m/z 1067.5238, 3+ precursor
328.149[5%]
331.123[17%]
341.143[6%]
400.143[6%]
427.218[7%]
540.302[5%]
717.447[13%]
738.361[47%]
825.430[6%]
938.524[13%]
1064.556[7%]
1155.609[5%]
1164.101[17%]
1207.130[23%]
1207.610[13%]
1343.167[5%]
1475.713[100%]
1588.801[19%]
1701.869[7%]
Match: SQDSVDGVSPTPTEVLLPGGESESDKGLLMR [low]
Peak labels: 328.149 is PTE internal; 331.123 is b3; 341.143 is PGGE internal; 400.143 is b4-H2O; 427.218 is PTEV internal; 540.302 is PTEVL internal; 717.447 is y6; 738.361 is y14^2; 1064.556 is y20^2; 1207.130 is y23^2; 1475.713 is y14; 1588.801 is y15; 1701.869 is y16

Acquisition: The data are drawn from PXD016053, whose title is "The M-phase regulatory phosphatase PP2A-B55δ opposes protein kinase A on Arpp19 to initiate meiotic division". Taxonomy: Xenopus laevis. Protein cleavage by trypsin. Run on Q Exactive Plus.